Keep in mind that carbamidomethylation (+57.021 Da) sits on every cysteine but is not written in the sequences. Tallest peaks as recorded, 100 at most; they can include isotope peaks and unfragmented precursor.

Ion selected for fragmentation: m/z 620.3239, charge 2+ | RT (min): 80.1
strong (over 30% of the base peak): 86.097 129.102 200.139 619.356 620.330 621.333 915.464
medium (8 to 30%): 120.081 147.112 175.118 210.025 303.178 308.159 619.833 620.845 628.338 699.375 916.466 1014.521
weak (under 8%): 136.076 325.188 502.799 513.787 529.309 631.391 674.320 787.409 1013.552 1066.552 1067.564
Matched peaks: precursor^2 620.330, L/I immonium 86.097, y8 915.464, y1 175.118, y8 iso1 916.466, y2 303.178, b3-NH3 308.159, b3 325.188, y5 674.320, y6 787.409
Possible peptides:
1. NPIGALQQDQR [99%]
Mods: none
Formula: C51H86N18O18
Mass error: -2.8 ppm
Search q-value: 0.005
Organism: Pseudomonas putida
Residues whose order the peaks leave open: N1-I3, G4-A5, Q7-D9

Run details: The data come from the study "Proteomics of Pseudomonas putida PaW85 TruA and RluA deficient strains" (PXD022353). Sample from Pseudomonas putida KT2440. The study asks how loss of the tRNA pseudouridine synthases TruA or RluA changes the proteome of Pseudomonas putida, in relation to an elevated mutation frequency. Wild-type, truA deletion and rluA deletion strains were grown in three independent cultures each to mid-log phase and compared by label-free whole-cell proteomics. Recorded for this sample: strain: PaW85 (KT2440 isogenic); material: whole cells; genotype: rluA deletion; medium: M9 glucose + casamino acids; time: mid-log phase. Protein digestion was performed with trypsin. Spectra were acquired on LTQ Orbitrap XL.